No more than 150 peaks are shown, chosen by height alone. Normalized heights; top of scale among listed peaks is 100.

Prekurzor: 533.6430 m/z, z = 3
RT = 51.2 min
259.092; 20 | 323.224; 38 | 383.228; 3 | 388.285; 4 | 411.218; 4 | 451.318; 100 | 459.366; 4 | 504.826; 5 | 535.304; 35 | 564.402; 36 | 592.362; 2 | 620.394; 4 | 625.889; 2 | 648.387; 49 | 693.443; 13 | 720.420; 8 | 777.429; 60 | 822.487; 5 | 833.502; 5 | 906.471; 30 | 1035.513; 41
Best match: [+304.2071]-TEIEEELK[+304.2071]
Reliability: confident
Mods: a TMTpro tag on the N-terminus and a TMTpro tag on K8 | Elemental formula: C58[13C]14H121N11[15N]4O24 | Calculated monoisotopic mass: 1597.9060 Da | Matched intensity: 84% | Backbone bonds with an ion: 6 of 7 | Order not fixed by the main ion series: T1-E2
Annotation: [(259.092, "int(EE)"), (451.318, "y1"), (535.304, "b2"), (564.402, "y2"), (620.394, "a3"), (648.387, "b3"), (693.443, "y3"), (777.429, "b4"), (822.487, "y4"), (906.471, "b5"), (1035.513, "b6")]

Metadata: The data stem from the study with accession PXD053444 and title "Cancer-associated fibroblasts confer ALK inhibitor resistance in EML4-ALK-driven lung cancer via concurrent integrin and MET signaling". The sample was sourced from Homo sapiens. The study asks how cancer-associated fibroblasts make EML4-ALK-driven non-small cell lung cancer cells resistant to ALK kinase inhibitors. Cell-type-specific labelling with amino acid precursors (CTAP) was combined with TMTpro 16-plex expression proteomics to compare cancer cells in monoculture and in coculture with fibroblasts, treated with vehicle (DMSO) or an ALK inhibitor, with 4 replicates each. All runs here are high-pH fractions of one multiplexed pool. Conditions of this sample: run type: fraction series; extract: whole proteome (no phospho-enrichment); tmt channels: vehicle (DMSO) or ALK inhibitor (AL1), monoculture or coculture with fibroblasts, 4 replicates each; fraction: 05. Peptides were generated by digestion with trypsin. The instrument was Q Exactive.